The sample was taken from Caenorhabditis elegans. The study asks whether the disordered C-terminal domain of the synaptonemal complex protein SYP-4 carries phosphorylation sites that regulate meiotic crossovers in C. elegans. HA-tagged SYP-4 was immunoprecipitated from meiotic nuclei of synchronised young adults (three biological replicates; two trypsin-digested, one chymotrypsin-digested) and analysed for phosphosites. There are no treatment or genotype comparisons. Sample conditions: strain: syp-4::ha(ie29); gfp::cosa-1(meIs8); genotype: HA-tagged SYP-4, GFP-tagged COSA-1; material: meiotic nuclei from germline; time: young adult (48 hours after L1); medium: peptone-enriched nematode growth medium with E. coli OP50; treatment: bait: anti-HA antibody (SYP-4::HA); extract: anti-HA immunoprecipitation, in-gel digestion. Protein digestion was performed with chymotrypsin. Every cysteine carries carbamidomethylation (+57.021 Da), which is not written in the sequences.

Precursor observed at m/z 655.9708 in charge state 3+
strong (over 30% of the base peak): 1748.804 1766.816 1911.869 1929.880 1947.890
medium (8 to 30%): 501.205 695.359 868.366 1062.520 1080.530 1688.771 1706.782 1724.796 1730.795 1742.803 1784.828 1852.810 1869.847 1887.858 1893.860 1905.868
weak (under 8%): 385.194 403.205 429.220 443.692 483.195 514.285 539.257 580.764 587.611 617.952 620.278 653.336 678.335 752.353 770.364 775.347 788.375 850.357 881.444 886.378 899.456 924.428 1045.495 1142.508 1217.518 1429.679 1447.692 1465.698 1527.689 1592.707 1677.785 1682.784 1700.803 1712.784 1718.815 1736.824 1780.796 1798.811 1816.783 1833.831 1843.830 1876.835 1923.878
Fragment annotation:
y5 539.26
y6 +R 695.36
y9 +GGD 924.43
y10 +R 1080.53
y14 1465.70
y16 +RD 1736.82
b5 501.21
b9 886.38
b9^2 443.69
b18 1784.83
y6-NH3 678.34
y10-H2O 1062.52
y14-H2O 1447.69
y16-H2O 1718.82
y17-H2O 1833.83
b5-H2O 483.20
b9-H2O 868.37
b18-H2O 1766.82
Call: GGDRDRGGDRGGDRGGSRY
Match probability: 90%
Other contenders: nothing close
Mass error: -0.2 ppm | Explained intensity: 23% | Backbone bonds with an ion: 7 of 18